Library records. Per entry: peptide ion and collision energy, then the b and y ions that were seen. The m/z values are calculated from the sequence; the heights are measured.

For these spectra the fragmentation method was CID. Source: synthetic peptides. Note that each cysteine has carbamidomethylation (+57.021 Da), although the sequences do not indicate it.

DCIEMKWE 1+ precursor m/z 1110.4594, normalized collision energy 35
389.149 60 b3
462.235 90 y3
518.192 230 b4
593.275 100 y4
649.232 300 b5
722.318 50 y5
777.327 100 b6
835.402 40 y6
963.406 999 b7
995.432 240 y7

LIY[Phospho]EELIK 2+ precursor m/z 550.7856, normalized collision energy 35
227.175 90 b2
260.197 20 y2
373.281 30 y3
470.205 90 b3
494.244 230 y7(2+)
502.324 30 y4
599.248 20 b4
631.366 60 y5
728.290 50 b5
841.374 70 b6
874.396 999 y6
954.458 40 b7
987.480 80 y7

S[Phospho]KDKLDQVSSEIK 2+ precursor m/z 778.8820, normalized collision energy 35
260.197 200 y2
296.101 40 b2
389.239 120 y3
411.128 70 b3
448.200 40 b7(2+)
453.232 60 y8(2+)
476.271 180 y4
509.774 60 y9(2+)
539.223 180 b4
541.250 40 b9(2+)
563.304 500 y5
573.822 360 y10(2+)
584.766 50 b10(2+)
631.335 410 y11(2+)
649.287 100 b11(2+)
652.307 210 b5
662.372 290 y6
695.383 430 y12(2+)
705.829 170 b12(2+)
767.333 290 b6
790.430 490 y7
895.392 100 b7
905.457 529 y8
994.461 150 b8
1018.542 410 y9
1081.493 50 b9
1146.636 999 y10
1168.525 60 b10
1261.663 809 y11
1297.567 150 b11
1410.651 90 b12

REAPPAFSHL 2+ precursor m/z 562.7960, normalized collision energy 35
269.161 280 y2
286.151 40 b2
356.193 220 y3
357.188 150 b3
384.706 30 y7(2+)
420.224 80 y8(2+)
428.719 80 b8(2+)
454.241 40 b4
484.745 20 y9(2+)
497.249 979 b9(2+)
503.261 110 y4
551.294 20 b5
574.298 20 y5
622.331 270 b6
671.351 40 y6
768.404 150 y7
769.399 669 b7
839.441 190 y8
856.431 999 b8
968.484 20 y9
993.490 20 b9

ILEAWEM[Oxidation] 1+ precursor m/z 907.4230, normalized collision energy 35
295.096 100 y2
356.218 40 b3
427.255 140 b4
481.175 559 y3
552.212 370 y4
613.334 699 b5
681.255 240 y5
742.377 999 b6
794.339 50 y6

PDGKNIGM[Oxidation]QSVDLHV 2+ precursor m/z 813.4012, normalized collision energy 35
255.145 72 y2
368.229 319 y3
398.203 101 b4
399.211 29 y7(2+)
483.256 130 y4
501.240 29 y9(2+)
512.246 72 b5
557.782 14 y10(2+)
582.325 101 y5
614.803 29 y11(2+)
625.330 261 b6
629.790 14 b12(2+)
669.357 116 y6
678.851 58 y12(2+)
682.352 72 b7
686.332 29 b13(2+)
707.361 594 y13(2+)
754.862 999 b14(2+)
764.875 203 y14(2+)
797.415 116 y7
829.387 43 b8
944.451 43 y8
957.446 43 b9
1001.472 348 y9
1044.478 14 b10
1114.556 72 y10
1143.546 116 b11
1228.599 145 y11
1258.573 434 b12
1371.657 145 b13

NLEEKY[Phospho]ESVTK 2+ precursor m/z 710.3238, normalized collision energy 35
228.134 190 b2
248.160 430 y2
282.155 40 y5(2+)
307.661 30 b5(2+)
347.229 100 y3
357.177 609 b3
403.670 80 y6(2+)
429.176 90 b6(2+)
434.261 460 y4
467.718 140 y7(2+)
486.219 160 b4
493.697 70 b7(2+)
532.239 310 y8(2+)
537.213 160 b8(2+)
563.304 460 y5
586.747 150 b9(2+)
596.760 999 y9(2+)
614.314 180 b5
637.271 300 b10(2+)
653.302 679 y10(2+)
806.333 559 y6
857.344 160 b6
934.428 549 y7
986.387 430 b7
1063.471 400 y8
1073.419 130 b8
1172.487 579 b9
1192.513 300 y9
1273.535 350 b10
1305.597 20 y10

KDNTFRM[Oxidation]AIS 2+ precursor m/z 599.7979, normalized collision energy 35
219.134 10 y2
244.129 30 b2
370.692 10 y6(2+)
437.206 20 y4
455.216 30 b7(2+)
459.220 30 b4
478.237 10 y8(2+)
490.735 110 b8(2+)
535.750 30 y9(2+)
547.277 999 b9(2+)
593.308 10 y5
740.376 50 y6
762.389 30 b6
841.424 30 y7
909.425 10 b7
955.467 110 y8
980.462 20 b8
1070.494 140 y9